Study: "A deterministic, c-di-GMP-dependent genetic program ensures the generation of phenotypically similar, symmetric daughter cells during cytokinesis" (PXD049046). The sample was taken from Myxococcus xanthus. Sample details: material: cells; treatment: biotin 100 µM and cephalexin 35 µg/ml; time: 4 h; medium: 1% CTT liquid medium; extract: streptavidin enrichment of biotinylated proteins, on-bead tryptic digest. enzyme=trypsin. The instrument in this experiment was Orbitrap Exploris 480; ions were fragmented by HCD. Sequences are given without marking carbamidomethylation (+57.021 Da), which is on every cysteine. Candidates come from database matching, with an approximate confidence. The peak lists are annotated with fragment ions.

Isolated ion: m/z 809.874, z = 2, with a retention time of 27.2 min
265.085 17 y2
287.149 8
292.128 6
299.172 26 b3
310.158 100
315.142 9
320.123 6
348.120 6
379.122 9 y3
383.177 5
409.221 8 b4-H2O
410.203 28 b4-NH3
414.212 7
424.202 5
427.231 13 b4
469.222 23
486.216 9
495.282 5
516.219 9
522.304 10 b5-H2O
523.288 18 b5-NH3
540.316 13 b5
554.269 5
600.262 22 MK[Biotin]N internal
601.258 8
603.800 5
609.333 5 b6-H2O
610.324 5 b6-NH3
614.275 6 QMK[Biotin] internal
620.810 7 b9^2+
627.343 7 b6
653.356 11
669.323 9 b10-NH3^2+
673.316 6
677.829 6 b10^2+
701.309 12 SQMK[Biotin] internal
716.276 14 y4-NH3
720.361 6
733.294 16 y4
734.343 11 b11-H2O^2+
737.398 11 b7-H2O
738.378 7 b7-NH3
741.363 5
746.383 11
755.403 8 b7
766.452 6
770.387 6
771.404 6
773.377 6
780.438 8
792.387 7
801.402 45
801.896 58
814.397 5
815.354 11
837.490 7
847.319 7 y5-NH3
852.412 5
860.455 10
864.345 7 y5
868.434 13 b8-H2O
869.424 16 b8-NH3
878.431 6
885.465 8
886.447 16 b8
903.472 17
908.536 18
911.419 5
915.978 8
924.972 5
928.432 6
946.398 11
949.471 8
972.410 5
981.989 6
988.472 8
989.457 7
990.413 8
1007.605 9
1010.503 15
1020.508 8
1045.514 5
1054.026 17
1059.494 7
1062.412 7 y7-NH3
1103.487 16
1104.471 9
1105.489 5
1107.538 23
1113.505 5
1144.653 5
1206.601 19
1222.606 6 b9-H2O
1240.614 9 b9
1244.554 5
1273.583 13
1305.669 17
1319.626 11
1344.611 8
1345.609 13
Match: QLGQLSQMK[Biotin]NMD, strong
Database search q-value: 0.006
Taxon: Myxococcus xanthus
Precursor neutral mass: 1617.733 Da